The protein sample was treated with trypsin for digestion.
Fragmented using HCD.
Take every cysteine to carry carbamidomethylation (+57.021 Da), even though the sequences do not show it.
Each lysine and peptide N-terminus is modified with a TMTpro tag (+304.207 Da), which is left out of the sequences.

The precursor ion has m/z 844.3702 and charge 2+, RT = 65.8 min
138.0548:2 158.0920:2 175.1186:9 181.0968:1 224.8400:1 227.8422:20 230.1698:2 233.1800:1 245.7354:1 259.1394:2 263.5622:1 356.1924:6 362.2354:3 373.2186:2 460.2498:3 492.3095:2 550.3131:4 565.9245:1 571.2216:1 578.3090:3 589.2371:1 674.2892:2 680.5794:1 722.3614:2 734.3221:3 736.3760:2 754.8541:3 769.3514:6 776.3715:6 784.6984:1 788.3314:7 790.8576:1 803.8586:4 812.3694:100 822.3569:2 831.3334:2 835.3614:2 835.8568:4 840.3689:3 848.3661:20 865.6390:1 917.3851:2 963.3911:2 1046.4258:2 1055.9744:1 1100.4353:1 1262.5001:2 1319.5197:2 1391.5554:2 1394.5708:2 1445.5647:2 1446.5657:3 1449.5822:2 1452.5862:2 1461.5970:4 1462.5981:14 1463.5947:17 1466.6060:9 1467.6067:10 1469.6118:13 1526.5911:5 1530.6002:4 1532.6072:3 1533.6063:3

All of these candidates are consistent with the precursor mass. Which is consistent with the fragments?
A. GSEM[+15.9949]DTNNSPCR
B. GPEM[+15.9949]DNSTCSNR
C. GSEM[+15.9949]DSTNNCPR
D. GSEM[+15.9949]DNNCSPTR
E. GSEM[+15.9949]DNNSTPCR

Option D. Matches (b and y ions) = 6 for A, 2 for B, 6 for C, 9 for D and 7 for E.

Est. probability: 99%
Ion assignments: y1-NH3 = 158.0920; y1 = 175.1186; y2-NH3 = 259.1394; y3-NH3 = 356.1924; b1 = 362.2354; y3 = 373.2186; y4 = 460.2498; a3 = 550.3131; b3 = 578.3090; y6 = 734.3221; b5-CH4SO = 776.3715; p-CH4SO^2 = 812.3694; b5-H2O = 822.3569; y7-NH3 = 831.3334; p-H2O^2 = 835.3614; p-NH3^2 = 835.8568; b5 = 840.3689; y7 = 848.3661; y8 = 963.3911; y9-CH4SO = 1046.4258; y11-CH4SO = 1262.5001; b10-H2O = 1394.5708